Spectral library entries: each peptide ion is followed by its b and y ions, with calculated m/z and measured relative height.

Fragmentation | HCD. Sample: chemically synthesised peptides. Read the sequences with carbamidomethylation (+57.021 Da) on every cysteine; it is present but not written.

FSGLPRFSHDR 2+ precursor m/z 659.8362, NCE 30
```text
175.119:100 "y1"
235.108:3 "b2"
290.146:3 "y2"
292.129:16 "b3"
405.213:3 "b4"
457.733:11 "y7^2+"
514.237:3 "y4"
515.267:2 "b9^2+"
542.786:7 "y9^2+"
572.780:3 "b10^2+"
661.305:7 "y5"
805.436:3 "b7"
1029.526:4 "b9"
1144.553:81 "b10"
```

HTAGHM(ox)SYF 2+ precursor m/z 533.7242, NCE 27
```text
166.086:24 "y1"
239.114:32 "b2"
252.619:8 "b5^2+"
310.151:2 "b3"
326.137:41 "b6^2+"
329.150:26 "y2"
367.172:5 "b4"
369.653:100 "b7^2+"
416.182:4 "y3"
451.185:75 "b8^2+"
504.231:27 "b5"
563.217:7 "y4"
651.267:16 "b6"
700.276:5 "y5"
738.299:16 "b7"
757.297:6 "y6"
828.334:24 "y7"
901.362:30 "b8"
929.382:27 "y8"
```

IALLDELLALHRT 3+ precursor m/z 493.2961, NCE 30
```text
120.066:1 "y1"
185.128:89 "b2"
207.116:2 "y3^2+"
263.658:3 "y4^2+"
276.167:20 "y2"
298.213:19 "b3"
299.177:5 "y5^2+"
355.719:7 "y6^2+"
411.297:2 "b4"
412.261:8 "y7^2+"
413.226:50 "y3"
476.782:11 "y8^2+"
526.310:49 "y4"
534.296:41 "y9^2+"
590.838:60 "y10^2+"
597.347:100 "y5"
647.380:59 "y11^2+"
655.366:19 "b6"
682.898:51 "y12^2+"
710.431:66 "y6"
768.450:9 "b7"
823.515:24 "y7"
881.534:2 "b8"
952.557:14 "y8"
952.571:14 "b9"
1067.584:35 "y9"
1180.668:9 "y10"
```

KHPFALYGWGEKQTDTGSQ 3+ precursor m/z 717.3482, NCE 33
```text
147.076:100 "y1"
234.108:34 "y2"
266.161:35 "b2"
291.130:5 "y3"
347.705:2 "b6^2+"
392.178:5 "y4"
457.748:1 "b8^2+"
510.282:2 "b4"
550.787:1 "b9^2+"
579.298:1 "b10^2+"
581.319:6 "b5"
643.819:1 "b11^2+"
694.404:10 "b6"
707.867:2 "b12^2+"
771.896:2 "b13^2+"
822.420:2 "b14^2+"
857.467:5 "b7"
864.406:3 "y8"
879.934:3 "b15^2+"
914.488:7 "b8"
930.457:2 "b16^2+"
958.968:3 "b17^2+"
1002.484:1 "b18^2+"
1050.470:3 "y10"
1100.568:3 "b9"
1157.589:1 "b10"
1286.632:3 "b11"
1293.571:1 "y12"
```

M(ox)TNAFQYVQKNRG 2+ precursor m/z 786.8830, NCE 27
```text
232.140:14 "y2"
249.090:56 "b2"
346.183:39 "y3"
363.133:22 "b3"
434.170:55 "b4"
474.278:38 "y4"
570.301:18 "y9^2+"
581.239:15 "b5"
602.337:67 "y5"
605.820:15 "y10^2+"
662.841:41 "y11^2+"
701.405:51 "y6"
709.297:8 "b6"
713.365:27 "y12^2+"
749.367:15 "b12^2+"
864.469:81 "y7"
872.361:8 "b7"
971.429:7 "b8"
992.527:100 "y8"
1139.596:90 "y9"
1210.633:36 "y10"
1324.676:33 "y11"
```

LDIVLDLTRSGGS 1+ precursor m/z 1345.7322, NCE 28
```text
441.271:8 "b4"
564.274:5 "y6"
669.382:6 "b6"
677.358:78 "y7"
792.385:6 "y8"
1039.615:9 "b9"
1117.621:100 "y11"
1240.690:9 "b12"
```

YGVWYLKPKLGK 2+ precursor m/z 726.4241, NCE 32
```text
147.113:15 "y1"
204.134:27 "y2"
221.092:46 "b2"
317.218:22 "y3"
320.160:33 "b3"
445.313:6 "y4"
473.808:8 "y8^2+"
506.240:20 "b4"
542.366:100 "y5"
566.847:35 "y9^2+"
616.382:16 "y10^2+"
644.892:12 "y11^2+"
669.303:19 "b5"
670.461:51 "y6"
782.387:10 "b6"
783.545:54 "y7"
910.482:6 "b7"
946.608:68 "y8"
1132.688:39 "y9"
```

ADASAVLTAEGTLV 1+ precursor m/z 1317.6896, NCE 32
```text
187.071:8 "b2"
258.108:33 "b3"
345.140:32 "b4"
416.178:90 "b5"
515.246:100 "b6"
628.330:37 "b7"
729.378:20 "b8"
800.415:6 "b9"
929.457:9 "b10"
986.479:6 "b11"
```

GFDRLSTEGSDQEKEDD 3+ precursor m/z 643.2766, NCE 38
```text
134.045:88 "y1"
205.097:23 "b2"
249.072:52 "y2"
320.124:7 "b3"
378.114:6 "y3"
382.159:6 "y6^2+"
476.225:88 "b4"
506.209:100 "y4"
589.309:50 "b5"
635.252:50 "y5"
676.341:67 "b6"
763.310:24 "y6"
777.389:59 "b7"
840.379:10 "b15^2+"
897.892:6 "b16^2+"
906.432:76 "b8"
963.453:52 "b9"
965.369:8 "y8"
1022.391:14 "y9"
1050.485:13 "b10"
1165.512:31 "b11"
1293.571:6 "b12"
1422.613:6 "b13"
```

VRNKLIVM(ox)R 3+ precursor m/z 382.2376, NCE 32
```text
175.119:36 "y1"
211.115:2 "y3^2+"
249.661:5 "b4^2+"
256.177:14 "b2"
306.203:49 "b5^2+"
322.154:13 "y2"
362.745:7 "b6^2+"
370.220:11 "b3"
388.247:5 "y6^2+"
421.223:49 "y3"
498.315:100 "b4"
534.307:32 "y4"
611.399:25 "b5"
647.391:3 "y5"
724.483:4 "b6"
```

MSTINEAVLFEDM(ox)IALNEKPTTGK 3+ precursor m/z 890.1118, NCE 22
```text
204.134:6 "y2"
219.080:28 "b2"
305.182:4 "y3"
320.127:37 "b3"
433.212:25 "b4"
494.277:5 "y9^2+"
503.282:28 "y5"
529.796:10 "y10^2+"
547.254:13 "b5"
631.377:7 "y6"
659.855:7 "y12^2+"
676.297:20 "b6"
717.369:11 "y13^2+"
747.334:9 "b7"
781.890:16 "y14^2+"
846.403:21 "b8"
855.424:65 "y15^2+"
874.463:14 "y8"
911.966:99 "y16^2+"
961.501:62 "y17^2+"
997.019:87 "y18^2+"
1058.584:12 "y10"
1061.540:38 "y19^2+"
1118.562:100 "y20^2+"
1175.104:16 "y21^2+"
1225.628:17 "y22^2+"
1269.144:12 "y23^2+"
```